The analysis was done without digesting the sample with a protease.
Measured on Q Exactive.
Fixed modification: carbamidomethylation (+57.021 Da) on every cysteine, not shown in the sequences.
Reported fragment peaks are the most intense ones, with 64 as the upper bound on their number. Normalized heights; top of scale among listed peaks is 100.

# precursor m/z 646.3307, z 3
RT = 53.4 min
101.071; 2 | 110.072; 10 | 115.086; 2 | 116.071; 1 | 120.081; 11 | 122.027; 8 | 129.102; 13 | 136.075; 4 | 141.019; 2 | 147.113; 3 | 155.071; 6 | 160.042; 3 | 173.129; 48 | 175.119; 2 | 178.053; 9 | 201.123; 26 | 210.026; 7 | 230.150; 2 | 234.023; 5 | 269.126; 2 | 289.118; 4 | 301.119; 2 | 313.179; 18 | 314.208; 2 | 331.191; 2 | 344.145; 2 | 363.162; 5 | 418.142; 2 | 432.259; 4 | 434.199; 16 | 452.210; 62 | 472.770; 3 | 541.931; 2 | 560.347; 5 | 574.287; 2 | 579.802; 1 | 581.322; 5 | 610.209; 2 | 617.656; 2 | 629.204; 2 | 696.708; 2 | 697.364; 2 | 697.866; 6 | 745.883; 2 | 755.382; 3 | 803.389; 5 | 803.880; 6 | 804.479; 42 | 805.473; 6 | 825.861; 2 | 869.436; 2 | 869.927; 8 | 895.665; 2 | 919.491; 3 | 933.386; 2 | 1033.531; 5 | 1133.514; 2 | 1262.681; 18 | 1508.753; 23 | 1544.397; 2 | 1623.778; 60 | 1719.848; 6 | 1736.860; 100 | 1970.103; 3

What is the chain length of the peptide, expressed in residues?
Residues: 17.

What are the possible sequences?
SLLDDMTKNDPFKARVS
P(correct): 0.99

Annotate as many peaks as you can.
1736.860 y15, 1623.778 y14, 173.129 a2, 804.479 y7, 201.123 b2, 1508.753 y13, 1262.681 y11, 120.081 immonium F, 1719.848 y15-NH3, 803.880 y14-NH3++, 803.389 y14-H2O++, 1033.531 y9, 581.322 y10++, 560.347 y5, 432.259 y4, 919.491 y8, 344.145 internal-LDD, 1133.514 b10, 697.364 y12++, 230.150 internal-TK, 541.931 y14+++, 745.883 y13-H2O++, 314.208 b3